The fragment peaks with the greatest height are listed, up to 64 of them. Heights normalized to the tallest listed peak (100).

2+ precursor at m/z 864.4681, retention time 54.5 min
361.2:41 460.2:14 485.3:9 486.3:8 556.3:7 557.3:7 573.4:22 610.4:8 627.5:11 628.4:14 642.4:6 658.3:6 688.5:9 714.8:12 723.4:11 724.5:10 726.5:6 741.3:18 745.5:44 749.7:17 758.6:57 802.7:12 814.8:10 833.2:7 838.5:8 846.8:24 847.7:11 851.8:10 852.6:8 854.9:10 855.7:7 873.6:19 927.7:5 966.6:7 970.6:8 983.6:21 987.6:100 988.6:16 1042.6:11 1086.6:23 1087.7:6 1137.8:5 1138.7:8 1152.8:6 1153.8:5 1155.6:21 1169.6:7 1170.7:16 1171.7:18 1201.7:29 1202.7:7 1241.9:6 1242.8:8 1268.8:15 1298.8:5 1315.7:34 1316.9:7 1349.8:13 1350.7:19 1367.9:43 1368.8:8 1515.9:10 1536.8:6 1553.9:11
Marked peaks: y3 361.2, y4 460.2, y9-18(2+) 485.3, y5-17 556.3, y5 573.4, b6 642.4, y12(2+) 658.3, y6 688.5, b7-18 723.4, y7 745.5, y14(2+) 758.6, b8-17 838.5, y8 873.6, b9-17 966.6, y9-17 970.6, b9 983.6, y9 987.6, y9+i 988.6, y10 1086.6, y10+i 1087.7, b11-17 1138.7, b11 1155.6, y11 1201.7, y11+i 1202.7, b12 1268.8, y12-17 1298.8, y12 1315.7, y12+i 1316.9, b13-18 1349.8, b13-17 1350.7, b13 1367.9, b13+i 1368.8, y14 1515.9, b15-17 1536.8, b15 1553.9
Matches:
1) VISLNDVNQGDLVSVR (0.99)
Modified residues: none
Formula: C73H126N22O26
Error: +0.2 ppm
Matched intensity: 69%
Precursor neutral mass: 1726.922 Da

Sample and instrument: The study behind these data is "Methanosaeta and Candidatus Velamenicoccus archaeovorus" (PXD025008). Conditions of this sample: run type: fraction series; organism: Methanosaeta and Candidatus Velamenicoccus archaeovorus (enrichment culture); material: cells; medium: methanogenic medium with limonene as carbon source; fraction: gel slice 10. The protein sample was treated with trypsin for digestion. Mass spectrometer LTQ Orbitrap Velos, fragmentation CID. Expect fragment mass errors of up to 0.5 m/z.